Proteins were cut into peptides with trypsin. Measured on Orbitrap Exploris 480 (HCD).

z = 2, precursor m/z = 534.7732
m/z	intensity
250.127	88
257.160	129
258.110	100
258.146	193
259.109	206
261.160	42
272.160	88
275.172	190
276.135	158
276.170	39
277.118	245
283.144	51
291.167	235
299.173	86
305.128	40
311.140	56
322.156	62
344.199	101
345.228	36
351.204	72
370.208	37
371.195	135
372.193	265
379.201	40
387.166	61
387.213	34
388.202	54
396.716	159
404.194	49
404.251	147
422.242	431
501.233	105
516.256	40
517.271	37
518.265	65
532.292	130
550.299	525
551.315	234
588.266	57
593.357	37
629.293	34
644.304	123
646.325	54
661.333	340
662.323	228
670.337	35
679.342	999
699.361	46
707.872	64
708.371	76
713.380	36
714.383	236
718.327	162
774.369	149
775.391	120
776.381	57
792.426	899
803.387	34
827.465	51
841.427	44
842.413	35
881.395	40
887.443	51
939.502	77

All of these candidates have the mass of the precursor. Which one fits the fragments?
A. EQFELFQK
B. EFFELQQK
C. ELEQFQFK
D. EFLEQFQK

Answer D: EFLEQFQK. Tally of matched b and y ions: 4 for A, 5 for B, 2 for C and 8 for D.

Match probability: 99%
What each peak is:
- 275.172: y2
- 422.242: y3
- 550.299: y4
- 679.342: y5
- 792.426: y6
- 396.716: y6++
- 939.502: y7
- 277.118: b2
- 257.160: y2-H2O
- 258.146: y2-NH3
- 532.292: y4-H2O
- 661.333: y5-H2O
- 662.323: y5-NH3
- 775.391: y6-NH3
- 388.202: y6-NH3++
- 259.109: b2-H2O
- 372.193: b3-H2O
- 501.233: b4-H2O
- 629.293: b5-H2O
- 258.110: int. EQ
- 261.160: int. FL
- 276.135: int. QF
- 371.195: int. LEQ
- 404.194: int. QFQ
- 518.265: int. FLEQ